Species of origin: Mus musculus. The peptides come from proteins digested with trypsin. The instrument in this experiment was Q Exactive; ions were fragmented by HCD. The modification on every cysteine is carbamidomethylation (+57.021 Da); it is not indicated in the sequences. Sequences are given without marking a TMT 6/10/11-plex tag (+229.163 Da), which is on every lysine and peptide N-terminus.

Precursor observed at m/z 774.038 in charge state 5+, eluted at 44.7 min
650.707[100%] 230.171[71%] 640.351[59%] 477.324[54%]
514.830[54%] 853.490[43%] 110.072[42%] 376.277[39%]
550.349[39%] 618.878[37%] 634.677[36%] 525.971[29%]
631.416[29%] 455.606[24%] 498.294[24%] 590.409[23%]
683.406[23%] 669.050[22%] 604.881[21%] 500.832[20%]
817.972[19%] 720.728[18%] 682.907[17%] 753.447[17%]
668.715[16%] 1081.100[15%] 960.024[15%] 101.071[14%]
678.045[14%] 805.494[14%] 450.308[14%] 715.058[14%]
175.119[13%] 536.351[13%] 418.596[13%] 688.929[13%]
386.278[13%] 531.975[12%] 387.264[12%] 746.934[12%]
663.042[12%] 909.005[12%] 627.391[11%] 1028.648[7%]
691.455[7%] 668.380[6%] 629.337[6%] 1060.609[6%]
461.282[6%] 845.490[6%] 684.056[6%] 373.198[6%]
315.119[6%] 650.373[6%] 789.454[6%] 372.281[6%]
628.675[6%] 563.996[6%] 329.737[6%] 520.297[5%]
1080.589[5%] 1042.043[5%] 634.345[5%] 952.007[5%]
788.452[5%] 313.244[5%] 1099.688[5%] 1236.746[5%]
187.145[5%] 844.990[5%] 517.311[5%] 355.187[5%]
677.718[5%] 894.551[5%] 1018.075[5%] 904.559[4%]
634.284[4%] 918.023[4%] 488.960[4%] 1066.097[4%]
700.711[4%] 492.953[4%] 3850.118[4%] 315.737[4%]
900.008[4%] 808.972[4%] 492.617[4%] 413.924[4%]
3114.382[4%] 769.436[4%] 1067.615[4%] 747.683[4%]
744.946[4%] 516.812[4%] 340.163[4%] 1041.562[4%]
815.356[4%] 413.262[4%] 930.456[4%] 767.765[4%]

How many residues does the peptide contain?
The peptide is 26 residues long.

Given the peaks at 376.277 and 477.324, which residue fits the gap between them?
Spacing 101.047 -> threonine (T), residue mass 101.048.

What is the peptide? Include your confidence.
KALQEAHQQTLDDLQ(-nh3)AEEDKVNTLTK
Chance of being right: 85%

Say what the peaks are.
376.277 (y1), 477.324 (y2), 590.409 (y3), 691.455 (y4), 805.494 (y5), 904.559 (y6), 631.416 (y7++), 688.929 (y8++), 753.447 (y9++), 817.972 (y10++), 853.490 (y11++), 909.005 (y12++), 1080.589 (y15++), 720.728 (y15+++), 329.737 (b2++), 386.278 (b3++), 450.308 (b4++), 1028.648 (b5), 514.830 (b5++), 1099.688 (b6), 550.349 (b6++), 1236.746 (b7), 618.878 (b7++), 682.907 (b8++), 455.606 (b8+++), 746.934 (b9++), 498.294 (b9+++), 531.975 (b10+++), 684.056 (b14+++), 1081.100 (b15++), 744.946 (y9-NH3++), 808.972 (y10-H2O++), 900.008 (y12-H2O++), 788.452 (b10-H2O++), 844.990 (b11-H2O++), 845.490 (b11-NH3++), 960.024 (b13-H2O++), 101.071 (immonium Q), 110.072 (immonium H), 230.171 (whole tag), 683.406 (b8++ iso1)

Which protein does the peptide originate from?
Myosin-2 (Myh2, G3UW82), residues 1004 to 1029 (shared; other genes: 3).

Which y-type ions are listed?
y1, y2, y3, y4, y5, y6, y7, y8, y9, y10, y11, y12 and y15.